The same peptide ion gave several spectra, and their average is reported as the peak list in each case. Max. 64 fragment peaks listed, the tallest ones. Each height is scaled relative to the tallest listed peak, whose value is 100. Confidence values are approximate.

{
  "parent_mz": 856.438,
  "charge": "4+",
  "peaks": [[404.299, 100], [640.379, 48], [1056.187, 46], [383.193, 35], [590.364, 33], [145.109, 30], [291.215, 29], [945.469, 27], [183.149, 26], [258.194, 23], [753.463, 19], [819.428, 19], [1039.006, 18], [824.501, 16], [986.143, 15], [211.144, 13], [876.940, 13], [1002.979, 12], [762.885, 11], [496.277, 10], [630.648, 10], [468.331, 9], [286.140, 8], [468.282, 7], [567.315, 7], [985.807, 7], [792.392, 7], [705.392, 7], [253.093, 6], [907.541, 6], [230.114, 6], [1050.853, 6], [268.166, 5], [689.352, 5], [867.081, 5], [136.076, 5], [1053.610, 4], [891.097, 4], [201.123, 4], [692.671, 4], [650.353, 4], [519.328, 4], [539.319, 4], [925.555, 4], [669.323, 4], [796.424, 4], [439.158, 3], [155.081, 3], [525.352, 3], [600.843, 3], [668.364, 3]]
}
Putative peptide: [iTRAQ4plex]-LPIGDIATQFFADHDIFC[Carbamidomethyl]AGRVEDADLK[iTRAQ4plex] [near certain, 99%]
Modifications: an iTRAQ 4-plex tag on the N-terminus, carbamidomethylation on C18 and an iTRAQ 4-plex tag on K28
Molecular formula: C148[13C]6H236N38[15N]2O46S
Calculated monoisotopic mass: 3421.7220 Da
Cleavages seen: 20 of 27
Source protein: T-complex protein 1 subunit eta (MAL3P3.6, O77323)
Species: Plasmodium falciparum
Residues whose order the peaks leave open: P2-I3, C18-E23
Fragment assignments: {"404.299": "y2", "640.379": "b5", "383.193": "int. PIGD", "590.364": "y4", "145.109": "intact tag", "291.215": "y1", "945.469": "y15(2+)", "183.149": "int. PI-CO", "258.194": "b1", "753.463": "b6", "819.428": "y13(2+)", "824.501": "b7", "986.143": "y25(3+) 13C", "211.144": "int. PI", "876.940": "y14(2+)", "1002.979": "y16(2+)", "762.885": "y12(2+)", "496.277": "int. PIGDI", "630.648": "y15(3+)", "468.331": "b3", "286.140": "int. IGD", "567.315": "int. PIGDIA", "985.807": "y25(3+)", "705.392": "y5", "253.093": "int. DH", "907.541": "b8-H2O", "230.114": "int. TQ", "268.166": "int. PIG", "689.352": "y11(2+)", "867.081": "y21(3+)", "1053.610": "b9", "692.671": "y17(3+)", "519.328": "y3", "925.555": "b8", "439.158": "int. ADHD", "525.352": "b4"}

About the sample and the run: The sample comes from Plasmodium falciparum. Fragment ions were generated by HCD.